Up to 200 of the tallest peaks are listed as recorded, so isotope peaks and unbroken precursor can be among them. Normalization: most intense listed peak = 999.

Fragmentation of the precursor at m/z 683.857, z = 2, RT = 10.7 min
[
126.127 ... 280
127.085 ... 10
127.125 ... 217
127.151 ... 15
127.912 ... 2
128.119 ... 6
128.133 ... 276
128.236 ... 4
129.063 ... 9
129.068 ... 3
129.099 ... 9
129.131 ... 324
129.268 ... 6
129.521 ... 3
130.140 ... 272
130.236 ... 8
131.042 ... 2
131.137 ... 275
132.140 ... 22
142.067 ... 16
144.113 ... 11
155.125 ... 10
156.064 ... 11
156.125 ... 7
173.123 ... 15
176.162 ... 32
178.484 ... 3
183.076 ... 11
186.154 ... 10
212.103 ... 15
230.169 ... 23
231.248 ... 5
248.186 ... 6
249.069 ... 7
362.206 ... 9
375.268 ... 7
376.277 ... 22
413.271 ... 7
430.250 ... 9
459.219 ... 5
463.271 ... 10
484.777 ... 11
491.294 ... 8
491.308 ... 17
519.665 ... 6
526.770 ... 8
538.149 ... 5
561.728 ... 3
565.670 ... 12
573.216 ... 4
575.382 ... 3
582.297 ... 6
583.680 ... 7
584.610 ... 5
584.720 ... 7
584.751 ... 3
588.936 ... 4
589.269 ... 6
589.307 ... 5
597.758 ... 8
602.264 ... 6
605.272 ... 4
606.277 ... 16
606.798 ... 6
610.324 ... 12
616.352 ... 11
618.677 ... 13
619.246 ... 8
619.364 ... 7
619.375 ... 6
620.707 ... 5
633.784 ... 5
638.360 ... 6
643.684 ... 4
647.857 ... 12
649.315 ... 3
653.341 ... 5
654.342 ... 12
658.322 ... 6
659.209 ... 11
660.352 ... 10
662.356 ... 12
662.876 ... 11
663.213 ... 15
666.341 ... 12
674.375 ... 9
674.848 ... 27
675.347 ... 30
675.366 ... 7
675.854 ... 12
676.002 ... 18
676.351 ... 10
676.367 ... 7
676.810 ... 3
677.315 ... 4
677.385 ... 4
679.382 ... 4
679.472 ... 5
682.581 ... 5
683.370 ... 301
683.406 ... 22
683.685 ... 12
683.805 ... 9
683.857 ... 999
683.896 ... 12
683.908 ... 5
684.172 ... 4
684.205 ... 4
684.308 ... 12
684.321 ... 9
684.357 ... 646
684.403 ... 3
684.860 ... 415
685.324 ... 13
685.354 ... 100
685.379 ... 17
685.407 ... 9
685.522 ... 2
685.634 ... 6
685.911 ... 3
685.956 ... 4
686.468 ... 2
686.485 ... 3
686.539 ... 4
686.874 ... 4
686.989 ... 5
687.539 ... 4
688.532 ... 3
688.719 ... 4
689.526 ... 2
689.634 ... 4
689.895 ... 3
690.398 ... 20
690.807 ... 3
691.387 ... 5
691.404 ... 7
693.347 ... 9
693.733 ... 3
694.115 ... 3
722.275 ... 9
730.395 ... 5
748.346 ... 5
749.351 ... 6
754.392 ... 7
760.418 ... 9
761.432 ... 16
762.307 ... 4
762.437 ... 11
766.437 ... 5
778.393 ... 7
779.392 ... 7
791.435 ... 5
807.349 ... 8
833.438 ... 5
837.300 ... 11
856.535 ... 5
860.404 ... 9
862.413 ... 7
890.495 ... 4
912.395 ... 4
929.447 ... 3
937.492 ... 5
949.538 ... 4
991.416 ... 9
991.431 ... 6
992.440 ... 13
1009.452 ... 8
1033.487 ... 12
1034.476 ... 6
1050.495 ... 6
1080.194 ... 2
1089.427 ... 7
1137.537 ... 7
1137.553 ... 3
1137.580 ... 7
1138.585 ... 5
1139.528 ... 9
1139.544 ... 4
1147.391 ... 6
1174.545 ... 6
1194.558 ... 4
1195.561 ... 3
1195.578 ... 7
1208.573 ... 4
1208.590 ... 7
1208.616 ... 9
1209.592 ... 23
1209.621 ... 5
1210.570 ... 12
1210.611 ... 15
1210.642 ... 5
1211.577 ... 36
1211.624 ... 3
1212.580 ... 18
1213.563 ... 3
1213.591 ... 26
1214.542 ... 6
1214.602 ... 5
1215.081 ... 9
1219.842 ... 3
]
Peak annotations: 376.28 is y1 +K[+229.1629], 491.31 is y2 +D, 619.36 is y3 +Q, 690.40 is y4 +A, 761.43 is y5 +A, 890.50 is y6 +E, 1050.50 is y7 +C[+57.0215], 606.28 is b3 +[+229.1629]-SC[+57.0215]E, 677.32 is b4 +A, 748.35 is b5 +A, 991.43 is b7 +QD, 1033.49 is y7-NH3, 459.22 is b2-H2O, 649.32 is a4, 674.85 is precursor-H2O++, 675.35 is precursor-NH3++, 683.86 is precursor++, 230.17 is tag ion, 126.13 is reporter, 127.13 is reporter, 128.13 is reporter, 129.13 is reporter, 130.14 is reporter, 131.14 is reporter, 132.14 is reporter 13C, 675.85 is precursor-NH3++ 13C, 676.35 is precursor-NH3++ 13C2, 691.40 is y4 13C, 762.44 is y5 13C
Best candidate: [+229.1629]-SC[+57.0215]EAAQDK[+229.1629] (99%)
Modifications: a TMT 6/10/11-plex tag on the N-terminus, carbamidomethylation on C2 and a TMT 6/10/11-plex tag on K8
Molecular formula: C50[13C]8H97N13[15N]2O20S
Bonds covered: 7 of 7
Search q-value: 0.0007

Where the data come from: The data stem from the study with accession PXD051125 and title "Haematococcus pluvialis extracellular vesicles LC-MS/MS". Sample conditions: organism: Haematococcus pluvialis; material: extracellular vesicles from culture medium; treatment: high light (350 µmol/m2/s) and sodium acetate (45 mM) stress; extract: exosome protein extraction kit, tryptic peptides; method: TMT labelling, HPLC fractionation, LC-MS/MS. Protease: trypsin.